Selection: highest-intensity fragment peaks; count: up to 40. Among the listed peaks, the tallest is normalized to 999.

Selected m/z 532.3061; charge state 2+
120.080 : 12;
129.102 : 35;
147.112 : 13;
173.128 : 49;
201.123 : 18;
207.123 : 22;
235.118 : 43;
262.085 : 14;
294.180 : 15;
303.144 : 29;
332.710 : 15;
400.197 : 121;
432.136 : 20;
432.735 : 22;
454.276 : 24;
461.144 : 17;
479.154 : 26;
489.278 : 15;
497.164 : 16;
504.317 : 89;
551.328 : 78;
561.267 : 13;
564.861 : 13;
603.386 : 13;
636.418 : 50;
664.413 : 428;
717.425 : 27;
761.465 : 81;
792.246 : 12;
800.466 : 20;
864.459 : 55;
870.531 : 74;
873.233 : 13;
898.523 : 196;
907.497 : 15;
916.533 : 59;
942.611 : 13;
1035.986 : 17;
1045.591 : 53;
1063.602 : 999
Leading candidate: RPSLPLPHF
Est. probability: 0.99
Other contenders: none
Error: +0.2 ppm
Bonds covered: 6 of 8
Organism: Homo sapiens
Order taken from the database: P2-L4
Explained peaks:
120.080 : 12 (F immonium);
129.102 : 35 (n/a);
147.112 : 13 (n/a);
173.128 : 49 (n/a);
201.123 : 18 (n/a);
207.123 : 22 (n/a);
235.118 : 43 (n/a);
262.085 : 14 (n/a);
294.180 : 15 (n/a);
303.144 : 29 (y_2);
332.710 : 15 (b_6++);
400.197 : 121 (y_3);
432.136 : 20 (n/a);
432.735 : 22 (n/a);
454.276 : 24 (b_4);
461.144 : 17 (n/a);
479.154 : 26 (n/a);
489.278 : 15 (n/a);
497.164 : 16 (n/a);
504.317 : 89 (n/a);
551.328 : 78 (b_5);
561.267 : 13 (n/a);
564.861 : 13 (n/a);
603.386 : 13 (n/a);
636.418 : 50 (a_6);
664.413 : 428 (b_6);
717.425 : 27 (n/a);
761.465 : 81 (b_7);
792.246 : 12 (n/a);
800.466 : 20 (n/a);
864.459 : 55 (n/a);
870.531 : 74 (a_8);
873.233 : 13 (n/a);
898.523 : 196 (b_8);
907.497 : 15 (y_8);
916.533 : 59 (n/a);
942.611 : 13 (n/a);
1035.986 : 17 (n/a);
1045.591 : 53 (n/a);
1063.602 : 999 (p)

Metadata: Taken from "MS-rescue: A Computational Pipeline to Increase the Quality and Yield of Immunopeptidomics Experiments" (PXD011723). The sample analysed here came from Homo sapiens. Recorded for this sample: strain: Jurkat; material: cells; health: T-cell acute lymphoblastic leukemia; treatment: lysis with sodium deoxycholate; dose: 0.25% (w/v); extract: HLA class I immunoprecipitation (W6/32); fraction: pooled odd fractions. Digestion: none; peptides measured without protease treatment. MS used: Orbitrap Fusion Lumos.